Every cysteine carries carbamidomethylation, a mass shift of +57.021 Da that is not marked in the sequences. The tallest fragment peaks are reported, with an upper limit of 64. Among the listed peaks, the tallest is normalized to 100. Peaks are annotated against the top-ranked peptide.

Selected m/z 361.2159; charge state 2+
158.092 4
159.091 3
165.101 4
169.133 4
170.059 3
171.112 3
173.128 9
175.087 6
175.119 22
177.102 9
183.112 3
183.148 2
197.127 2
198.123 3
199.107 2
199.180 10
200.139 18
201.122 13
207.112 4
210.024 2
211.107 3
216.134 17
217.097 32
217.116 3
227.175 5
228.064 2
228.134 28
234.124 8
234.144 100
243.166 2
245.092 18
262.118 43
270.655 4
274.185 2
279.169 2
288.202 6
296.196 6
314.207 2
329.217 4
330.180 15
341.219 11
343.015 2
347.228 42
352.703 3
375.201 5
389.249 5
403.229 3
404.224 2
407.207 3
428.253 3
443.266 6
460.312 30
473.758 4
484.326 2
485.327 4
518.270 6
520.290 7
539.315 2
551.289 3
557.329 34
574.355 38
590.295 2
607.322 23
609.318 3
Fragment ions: [(262.118, "b3"), (347.228, "y3"), (574.355, "y6"), (557.329, "y6-NH3"), (460.312, "y4"), (228.134, "int(GGI)"), (177.102, "a2"), (234.124, "a3"), (296.196, "int(ISL-H2O)"), (375.201, "b4"), (329.217, "y3-H2O"), (352.703, "precursor-NH3 2+"), (243.166, "y2-NH3"), (279.169, "y6-NH3 2+"), (314.207, "int(ISL)")]
Call: FGGISLK
Assignment confidence: toss-up, 50%
Also possible: FGGILSK, long shot, 10%; something unlisted, toss-up, 40%
Measured neutral mass: 720.417 Da

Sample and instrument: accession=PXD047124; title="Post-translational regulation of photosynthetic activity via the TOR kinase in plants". Source organism: Nicotiana benthamiana. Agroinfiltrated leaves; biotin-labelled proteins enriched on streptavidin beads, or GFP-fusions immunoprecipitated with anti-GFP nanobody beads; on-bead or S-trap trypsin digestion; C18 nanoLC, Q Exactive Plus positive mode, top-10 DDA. The sample: material: leaf; treatment: biotin labelling; time: 2 h; extract: streptavidin enrichment of biotinylated proteins. Peptides were produced with trypsin as the protease. Ion dissociation was performed by HCD.